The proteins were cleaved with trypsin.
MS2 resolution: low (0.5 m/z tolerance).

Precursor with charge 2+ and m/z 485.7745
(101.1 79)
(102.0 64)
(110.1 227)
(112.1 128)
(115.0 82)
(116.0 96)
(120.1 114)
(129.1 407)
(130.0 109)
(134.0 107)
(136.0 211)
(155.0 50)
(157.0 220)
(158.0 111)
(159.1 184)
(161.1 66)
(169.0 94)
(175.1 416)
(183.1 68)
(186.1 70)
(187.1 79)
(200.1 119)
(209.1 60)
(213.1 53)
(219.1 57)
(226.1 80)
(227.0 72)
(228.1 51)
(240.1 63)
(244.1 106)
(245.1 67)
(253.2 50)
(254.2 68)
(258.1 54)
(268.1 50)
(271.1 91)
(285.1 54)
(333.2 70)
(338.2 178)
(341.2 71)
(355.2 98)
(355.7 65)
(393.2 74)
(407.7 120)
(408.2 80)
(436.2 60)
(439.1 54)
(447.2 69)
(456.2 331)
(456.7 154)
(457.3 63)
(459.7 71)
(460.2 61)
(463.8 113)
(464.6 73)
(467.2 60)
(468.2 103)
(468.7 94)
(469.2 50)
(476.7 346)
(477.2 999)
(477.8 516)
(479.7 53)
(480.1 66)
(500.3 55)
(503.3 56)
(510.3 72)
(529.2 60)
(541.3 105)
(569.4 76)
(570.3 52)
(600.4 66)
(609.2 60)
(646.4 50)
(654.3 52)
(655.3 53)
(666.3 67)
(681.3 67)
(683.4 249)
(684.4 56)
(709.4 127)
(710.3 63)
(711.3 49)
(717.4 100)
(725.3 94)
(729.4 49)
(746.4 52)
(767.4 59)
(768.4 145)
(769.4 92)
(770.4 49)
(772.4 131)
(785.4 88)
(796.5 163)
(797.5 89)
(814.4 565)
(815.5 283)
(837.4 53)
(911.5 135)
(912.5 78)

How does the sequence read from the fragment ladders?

Taking the precursor at m/z 485.7745 with its charge of 2+, we get a neutral mass of 969.534 Da.

y ladder, read from the C-terminal end, beginning with water plus a proton (19.018):
y1 175.1: +156.1 = R
y? 503.3: +328.2 = an open gap
y? 646.4: +143.1 = an open gap
y? 717.4: +71.0 = A
y? 814.4: +97.0 = P
End of the y ladder to MH+: 156.1 = R

b ions read from the N-terminal end; the starting point is a proton (1.007):
b2 254.2: +253.2 = possibly P + R
b4 468.2: +214.0 = possibly D + V, or L/I + T
b5 569.4: +101.2 = T
b6 683.4: +114.0 = N
b7 796.5: +113.1 = L/I
Interval from the last b ion to the full peptide (MH+ less H2O): 156.0 = R

From these steps alone: RPA(143.1 Da)TNLR. L is written for L/I.

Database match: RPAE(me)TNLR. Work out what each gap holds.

- E(me): calculated 143.058, observed 143.1
The peptide's calculated mass is 969.536 Da.

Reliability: 90%
Interpreted peaks:
129.1 → a1
175.1 → y1
254.2 → b2
271.1 → y2-NH3
407.7 → y7++
468.2 → b4
477.2 → parent-H2O++
503.3 → y4
569.4 → b5
646.4 → y5
666.3 → b6-NH3
683.4 → b6
684.4 → b6 M+1
717.4 → y6
796.5 → b7
797.5 → b7 M+1
814.4 → y7
815.5 → y7 M+1